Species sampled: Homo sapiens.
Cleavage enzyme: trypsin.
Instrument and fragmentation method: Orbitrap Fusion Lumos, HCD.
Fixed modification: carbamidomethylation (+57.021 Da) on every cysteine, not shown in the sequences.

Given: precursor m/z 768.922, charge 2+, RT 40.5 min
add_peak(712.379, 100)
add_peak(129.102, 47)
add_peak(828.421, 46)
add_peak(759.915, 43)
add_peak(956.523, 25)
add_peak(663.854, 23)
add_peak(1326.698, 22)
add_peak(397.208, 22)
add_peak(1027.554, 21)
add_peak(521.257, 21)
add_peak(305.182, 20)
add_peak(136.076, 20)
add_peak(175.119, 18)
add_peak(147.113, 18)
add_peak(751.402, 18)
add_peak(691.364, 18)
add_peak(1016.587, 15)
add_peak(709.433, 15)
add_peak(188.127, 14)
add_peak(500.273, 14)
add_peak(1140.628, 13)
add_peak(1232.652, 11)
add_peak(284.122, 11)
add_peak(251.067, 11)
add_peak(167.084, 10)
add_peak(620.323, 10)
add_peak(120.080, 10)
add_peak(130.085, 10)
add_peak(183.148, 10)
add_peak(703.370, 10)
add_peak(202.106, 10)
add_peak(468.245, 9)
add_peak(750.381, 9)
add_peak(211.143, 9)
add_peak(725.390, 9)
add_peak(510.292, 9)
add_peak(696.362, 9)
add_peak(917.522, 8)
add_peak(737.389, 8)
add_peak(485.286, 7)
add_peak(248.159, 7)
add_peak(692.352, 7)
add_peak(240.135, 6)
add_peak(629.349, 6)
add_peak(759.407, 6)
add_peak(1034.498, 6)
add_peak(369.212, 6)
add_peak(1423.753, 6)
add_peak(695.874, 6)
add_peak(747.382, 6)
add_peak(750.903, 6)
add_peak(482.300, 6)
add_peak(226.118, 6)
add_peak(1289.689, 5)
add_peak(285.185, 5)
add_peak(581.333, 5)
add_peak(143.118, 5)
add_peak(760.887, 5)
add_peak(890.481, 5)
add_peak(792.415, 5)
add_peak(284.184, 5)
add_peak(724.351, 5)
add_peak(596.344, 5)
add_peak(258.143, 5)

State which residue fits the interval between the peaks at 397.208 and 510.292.
The interval measures 113.084 and matches leucine or isoleucine (L/I), residue mass 113.084.

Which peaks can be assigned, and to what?
129.10 → y1-H2O
130.09 → y1-NH3
147.11 → y1
183.15 → a2
211.14 → b2
240.14 → int AVS-H2O
248.16 → y2
258.14 → int AVS
284.12 → int PGE
305.18 → y3
369.21 → a4
397.21 → b4
468.25 → int PGELA
482.30 → a5
510.29 → b5
521.26 → y5
581.33 → b6
596.34 → int PGELAK
620.32 → y6
663.85 → y13^2
691.36 → y7
695.87 → b14^2
703.37 → y14-H2O^2
709.43 → b7
712.38 → y14^2
759.92 → p-H2O^2
828.42 → y8
917.52 → b9
956.52 → y9
1016.59 → b10
1027.55 → y10
1140.63 → y11
1232.65 → b12
1289.69 → b13
1326.70 → y13
1423.75 → y14

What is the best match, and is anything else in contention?
LPGELAKHAVSEGTK
Estimated probability: 99%
Close rivals: none close